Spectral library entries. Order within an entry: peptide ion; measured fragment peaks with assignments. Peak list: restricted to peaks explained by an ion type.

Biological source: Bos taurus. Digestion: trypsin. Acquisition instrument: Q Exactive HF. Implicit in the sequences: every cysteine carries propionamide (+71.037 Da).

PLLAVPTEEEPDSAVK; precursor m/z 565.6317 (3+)
129.103	42	y1-H2O
130.086	14	y1-NH3
147.113	32	y1
183.149	31	a2
211.144	27	b2
246.181	10	y2
308.669	27	y6^2
324.228	23	b3
371.155	14	PDSA internal
381.249	11	LAVP internal
395.266	68	b4
404.249	11	y4
457.195	12	PTEE internal
466.338	15	a5
494.332	61	b5
616.329	100	y6
727.358	12	y7-H2O
745.371	14	y7
874.413	14	y8
1003.463	12	y9
Reliability: very high